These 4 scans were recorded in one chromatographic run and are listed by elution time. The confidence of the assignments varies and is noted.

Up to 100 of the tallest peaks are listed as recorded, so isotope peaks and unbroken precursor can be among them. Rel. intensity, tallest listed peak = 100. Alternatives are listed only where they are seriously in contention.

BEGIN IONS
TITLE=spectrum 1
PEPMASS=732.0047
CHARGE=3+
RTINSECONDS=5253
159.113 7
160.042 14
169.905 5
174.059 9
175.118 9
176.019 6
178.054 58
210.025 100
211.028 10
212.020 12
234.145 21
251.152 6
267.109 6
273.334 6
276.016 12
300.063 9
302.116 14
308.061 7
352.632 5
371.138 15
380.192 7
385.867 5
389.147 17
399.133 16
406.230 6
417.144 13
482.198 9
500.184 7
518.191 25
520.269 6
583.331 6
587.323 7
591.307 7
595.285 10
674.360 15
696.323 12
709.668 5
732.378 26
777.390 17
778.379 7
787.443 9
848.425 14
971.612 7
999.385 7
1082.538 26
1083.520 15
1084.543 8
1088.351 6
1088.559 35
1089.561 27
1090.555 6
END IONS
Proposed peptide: C[Pyro-carbamidomethyl]SSVTSQEHLPHAWANATSK (leaning)
Peak assignments:
m/z 234.145: y2
m/z 300.063: b3-H2O
m/z 380.192: y7-H2O(2+)
m/z 389.147: a4
m/z 399.133: b4-H2O
m/z 406.230: y4
m/z 417.144: b4
m/z 482.198: SQEH internal
m/z 500.184: b5-H2O
m/z 518.191: b5
m/z 520.269: y5
m/z 591.307: y6
m/z 777.390: y7
m/z 848.425: y8
m/z 999.385: b9
m/z 1082.538: y10

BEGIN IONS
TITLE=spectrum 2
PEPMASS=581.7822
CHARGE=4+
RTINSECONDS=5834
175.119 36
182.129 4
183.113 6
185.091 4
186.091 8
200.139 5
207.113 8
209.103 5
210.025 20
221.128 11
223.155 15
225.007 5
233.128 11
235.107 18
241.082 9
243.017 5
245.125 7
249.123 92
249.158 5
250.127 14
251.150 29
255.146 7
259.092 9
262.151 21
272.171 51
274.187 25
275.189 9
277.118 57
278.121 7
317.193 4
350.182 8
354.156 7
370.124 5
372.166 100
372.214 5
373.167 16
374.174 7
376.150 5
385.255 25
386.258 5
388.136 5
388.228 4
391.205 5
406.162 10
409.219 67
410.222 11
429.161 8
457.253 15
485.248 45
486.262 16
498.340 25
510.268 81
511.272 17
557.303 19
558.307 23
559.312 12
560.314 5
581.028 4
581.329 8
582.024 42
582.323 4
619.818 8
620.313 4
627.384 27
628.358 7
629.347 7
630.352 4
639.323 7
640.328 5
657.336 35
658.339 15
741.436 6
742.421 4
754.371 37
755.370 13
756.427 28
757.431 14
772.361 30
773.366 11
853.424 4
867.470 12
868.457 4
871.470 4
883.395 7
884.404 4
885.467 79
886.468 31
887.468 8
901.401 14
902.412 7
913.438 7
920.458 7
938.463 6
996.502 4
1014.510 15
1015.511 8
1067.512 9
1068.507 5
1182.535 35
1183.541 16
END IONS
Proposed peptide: YAHLPGDVRTQPSEDFTFSR as its M+1 isotope (confident)
Molecular formula: C103H151N29O33
Explained intensity: 37%
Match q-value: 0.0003
Protein: LIM zinc-binding domain-containing protein (LtaPh_1911800, A0A640KE94)
Location: 68-87
Taxon: Leishmania tarentolae
Peak assignments:
m/z 175.119: y1
m/z 207.113: a2
m/z 235.107: b2
m/z 245.125: y2-NH3
m/z 262.151: y2
m/z 354.156: b3-H2O
m/z 372.166: b3
m/z 373.167: b3 13C
m/z 374.174: b3 13C2
m/z 391.205: y3-H2O
m/z 409.219: y3
m/z 410.222: y3 13C
m/z 429.161: PSED internal
m/z 457.253: a4
m/z 485.248: b4
m/z 510.268: y4
m/z 511.272: y4 13C
m/z 619.818: b11(2+)
m/z 639.323: b6
m/z 640.328: b6 13C
m/z 657.336: y5
m/z 658.339: y5 13C
m/z 772.361: y6
m/z 773.366: y6 13C
m/z 853.424: b8
m/z 883.395: y7-H2O
m/z 884.404: y7-H2O 13C
m/z 901.401: y7
m/z 902.412: y7 13C

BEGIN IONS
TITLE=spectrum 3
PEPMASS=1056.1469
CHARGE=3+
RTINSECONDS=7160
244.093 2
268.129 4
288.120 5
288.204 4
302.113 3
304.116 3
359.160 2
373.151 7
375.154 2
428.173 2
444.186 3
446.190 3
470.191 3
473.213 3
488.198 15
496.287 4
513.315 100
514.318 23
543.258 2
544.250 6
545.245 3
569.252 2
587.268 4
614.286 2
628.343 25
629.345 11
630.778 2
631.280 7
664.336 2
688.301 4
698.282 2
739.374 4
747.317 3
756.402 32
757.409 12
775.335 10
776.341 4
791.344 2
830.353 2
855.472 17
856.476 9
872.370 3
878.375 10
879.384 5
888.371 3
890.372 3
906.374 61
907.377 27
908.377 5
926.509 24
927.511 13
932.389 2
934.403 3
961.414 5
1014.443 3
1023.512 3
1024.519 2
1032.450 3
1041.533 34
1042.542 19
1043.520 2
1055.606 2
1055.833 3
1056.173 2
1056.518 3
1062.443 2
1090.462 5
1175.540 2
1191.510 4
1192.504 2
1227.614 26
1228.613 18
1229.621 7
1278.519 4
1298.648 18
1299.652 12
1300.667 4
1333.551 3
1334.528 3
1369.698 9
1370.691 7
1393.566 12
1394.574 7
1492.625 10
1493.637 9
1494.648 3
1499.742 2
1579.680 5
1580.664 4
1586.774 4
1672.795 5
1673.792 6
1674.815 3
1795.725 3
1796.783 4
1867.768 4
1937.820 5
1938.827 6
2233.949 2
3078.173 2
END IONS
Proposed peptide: DRSNASGSMPSTSDVSSEAAWDAVQDPQLR as its M+2 isotope (confident)
Molecular formula: C128H202N40O52S
Explained intensity: 86%
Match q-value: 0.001
Protein: Uncharacterized protein (LtaPh_0304900, A0A640KCT2)
Location: 1908-1937
Taxon: Leishmania tarentolae
Peak assignments:
m/z 244.093: QD internal
m/z 288.120: SEA internal
m/z 288.204: y2
m/z 302.113: WD internal
m/z 304.116: TSD internal
m/z 359.160: SEAA internal
m/z 373.151: AWD internal
m/z 375.154: SSEA internal
m/z 444.186: AAWD internal
m/z 473.213: b4
m/z 488.198: PSTSD internal
m/z 496.287: y4-NH3
m/z 513.315: y4
m/z 514.318: y4 13C
m/z 544.250: b5
m/z 587.268: PSTSDV internal
m/z 628.343: y5
m/z 629.345: y5 13C
m/z 631.280: b6
m/z 688.301: b7
m/z 739.374: y6-NH3
m/z 756.402: y6
m/z 757.409: y6 13C
m/z 775.335: b8
m/z 776.341: b8 13C
m/z 855.472: y7
m/z 856.476: y7 13C
m/z 878.375: a9
m/z 879.384: a9 13C
m/z 888.371: b9-H2O
m/z 906.374: b9
m/z 907.377: b9 13C
m/z 908.377: b9 13C2
m/z 926.509: y8
m/z 927.511: y8 13C
m/z 1041.533: y9
m/z 1042.542: y9 13C
m/z 1062.443: b21(2+)
m/z 1090.462: b11
m/z 1191.510: b12
m/z 1192.504: b12 13C
m/z 1227.614: y10
m/z 1228.613: y10 13C
m/z 1229.621: y10 13C2
m/z 1298.648: y11
m/z 1299.652: y11 13C
m/z 1369.698: y12
m/z 1370.691: y12 13C
m/z 1393.566: b14
m/z 1394.574: b14 13C
m/z 1492.625: b15
m/z 1493.637: b15 13C
m/z 1494.648: b15 13C2
m/z 1579.680: b16
m/z 1672.795: y15
m/z 1673.792: y15 13C
m/z 1937.820: b20
m/z 1938.827: b20 13C

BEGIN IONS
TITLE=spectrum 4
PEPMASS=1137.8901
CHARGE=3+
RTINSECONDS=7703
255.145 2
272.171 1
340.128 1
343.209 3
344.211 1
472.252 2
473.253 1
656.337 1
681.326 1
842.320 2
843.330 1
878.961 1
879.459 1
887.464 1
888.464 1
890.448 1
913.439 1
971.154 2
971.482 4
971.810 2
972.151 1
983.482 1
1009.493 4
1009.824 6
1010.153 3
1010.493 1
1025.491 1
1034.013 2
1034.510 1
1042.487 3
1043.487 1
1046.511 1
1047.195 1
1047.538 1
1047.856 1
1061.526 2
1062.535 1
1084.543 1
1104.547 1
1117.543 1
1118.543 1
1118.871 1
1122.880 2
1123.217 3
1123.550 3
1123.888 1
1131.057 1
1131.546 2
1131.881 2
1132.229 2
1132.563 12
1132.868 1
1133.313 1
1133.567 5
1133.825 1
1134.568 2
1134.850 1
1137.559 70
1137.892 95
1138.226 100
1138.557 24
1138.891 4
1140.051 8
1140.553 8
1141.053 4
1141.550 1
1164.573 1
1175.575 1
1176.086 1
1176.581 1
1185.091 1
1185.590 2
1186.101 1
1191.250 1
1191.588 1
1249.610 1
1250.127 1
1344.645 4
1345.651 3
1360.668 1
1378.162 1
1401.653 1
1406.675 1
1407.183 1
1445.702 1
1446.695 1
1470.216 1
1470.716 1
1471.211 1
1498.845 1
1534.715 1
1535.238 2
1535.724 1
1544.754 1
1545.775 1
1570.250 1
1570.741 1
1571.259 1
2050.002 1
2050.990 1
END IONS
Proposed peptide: LGVDDRQEEYRGLSFTVTPDAPYSLEEAPR as its M+1 isotope (fairly confident)
Molecular formula: C149H228N40O52
Explained intensity: 86%
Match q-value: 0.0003
Protein: Uncharacterized protein (LtaPh_1708400, A0A640KF08)
Location: 390-419
Taxon: Leishmania tarentolae
Peak assignments:
m/z 255.145: y2-NH3
m/z 272.171: y2
m/z 343.209: y3
m/z 344.211: y3 13C
m/z 472.252: y4
m/z 473.253: y4 13C
m/z 656.337: b6
m/z 681.326: b11(2+)
m/z 913.439: b8
m/z 983.482: b17(2+)
m/z 1034.013: b18(2+)
m/z 1034.510: b18(2+) 13C
m/z 1042.487: b9
m/z 1043.487: b9 13C
m/z 1061.526: y9
m/z 1062.535: y9 13C
m/z 1131.057: b20-H2O(2+)
m/z 1131.546: precursor-H2O(3+)
m/z 1131.881: precursor-H2O(3+) 13C
m/z 1132.563: y10
m/z 1133.567: y10 13C
m/z 1134.568: y10 13C2
m/z 1137.559: precursor(3+)
m/z 1137.892: precursor(3+) 13C
m/z 1138.226: precursor(3+) 13C2
m/z 1138.557: precursor(3+) 13C3
m/z 1140.051: b20(2+)
m/z 1140.553: b20(2+) 13C
m/z 1141.053: b20(2+) 13C2
m/z 1141.550: b20(2+) 13C3
m/z 1175.575: b21(2+)
m/z 1176.086: b21(2+) 13C
m/z 1176.581: b21(2+) 13C2
m/z 1185.091: y21(2+)
m/z 1185.590: y21(2+) 13C
m/z 1186.101: y21(2+) 13C2
m/z 1249.610: y22(2+)
m/z 1344.645: y12
m/z 1345.651: y12 13C
m/z 1378.162: y24(2+)
m/z 1401.653: b12-NH3
m/z 1445.702: y13
m/z 1446.695: y13 13C
m/z 1470.216: b26(2+)
m/z 1470.716: b26(2+) 13C
m/z 1471.211: b26(2+) 13C2
m/z 1534.715: b27(2+)
m/z 1544.754: y14
m/z 1570.250: b28(2+)
m/z 1570.741: b28(2+) 13C
m/z 2050.002: y19
m/z 2050.990: y19 13C

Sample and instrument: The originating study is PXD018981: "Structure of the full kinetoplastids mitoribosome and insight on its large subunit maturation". The study covers Leishmania tarentolae and Trypanosoma cruzi cruzi. Digestion protease: trypsin. How were the spectra acquired? On Q Exactive, using HCD.